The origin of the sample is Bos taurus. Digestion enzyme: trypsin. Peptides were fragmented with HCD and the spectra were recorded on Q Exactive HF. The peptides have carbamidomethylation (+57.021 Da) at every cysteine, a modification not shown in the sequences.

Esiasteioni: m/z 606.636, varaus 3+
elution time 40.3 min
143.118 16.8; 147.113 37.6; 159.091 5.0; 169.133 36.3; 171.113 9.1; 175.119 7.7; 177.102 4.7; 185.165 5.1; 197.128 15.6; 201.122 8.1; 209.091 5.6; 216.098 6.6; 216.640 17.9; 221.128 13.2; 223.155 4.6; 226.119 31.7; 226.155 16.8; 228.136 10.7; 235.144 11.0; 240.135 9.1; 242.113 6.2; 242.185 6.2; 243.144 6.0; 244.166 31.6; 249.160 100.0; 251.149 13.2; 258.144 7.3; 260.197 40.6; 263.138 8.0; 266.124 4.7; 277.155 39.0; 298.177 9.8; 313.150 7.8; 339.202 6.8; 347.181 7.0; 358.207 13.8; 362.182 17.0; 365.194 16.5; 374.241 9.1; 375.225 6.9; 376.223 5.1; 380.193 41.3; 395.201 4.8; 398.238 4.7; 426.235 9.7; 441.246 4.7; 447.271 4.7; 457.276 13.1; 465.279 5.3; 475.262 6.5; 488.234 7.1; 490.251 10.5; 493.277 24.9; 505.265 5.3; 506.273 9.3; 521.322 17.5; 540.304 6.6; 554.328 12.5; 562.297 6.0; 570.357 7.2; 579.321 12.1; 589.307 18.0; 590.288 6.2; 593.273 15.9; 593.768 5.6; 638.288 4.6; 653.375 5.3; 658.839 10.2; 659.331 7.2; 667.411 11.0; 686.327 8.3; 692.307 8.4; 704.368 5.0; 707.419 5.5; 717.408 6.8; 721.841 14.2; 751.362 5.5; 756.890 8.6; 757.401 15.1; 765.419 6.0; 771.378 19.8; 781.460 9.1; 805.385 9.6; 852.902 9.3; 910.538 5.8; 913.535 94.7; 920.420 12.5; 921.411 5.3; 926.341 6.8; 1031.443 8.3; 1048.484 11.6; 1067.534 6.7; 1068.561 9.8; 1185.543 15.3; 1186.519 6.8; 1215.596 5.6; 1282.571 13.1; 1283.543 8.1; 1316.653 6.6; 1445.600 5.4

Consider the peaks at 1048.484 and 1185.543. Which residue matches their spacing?
A residue mass of 137.059, that of histidine (H), matches the observed gap of 137.059.

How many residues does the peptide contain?
Length: 16 residues.

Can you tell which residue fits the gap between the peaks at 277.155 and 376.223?
Delta = 99.068; match: valine (V) (residue mass 99.068).

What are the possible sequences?
#1 IYVASVHQDLSDDDIK, near certain

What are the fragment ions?
147.113 y1
240.135 int(VAS-18)
242.185 y2-18
249.160 a2
258.144 int(VAS)
260.197 y2
277.155 b2
365.194 int(VHQ)
375.225 y3
376.223 b3
395.201 int(ASVH)
490.251 y4
593.273 y10^2
686.327 y12^2
692.307 y6
721.841 y13^2
771.378 y14^2
852.902 y15^2
920.420 y8
1048.484 y9
1185.543 y10
Apparently also in the isolation window: KPGSALLNKPVTFGSSEHLVNPK [z=4] - b2 226.155, y2 244.166, y3 358.207, b5 441.246, y4 457.276, b6 554.328, y5 570.357, b7 667.411, y6 707.419, b8 781.460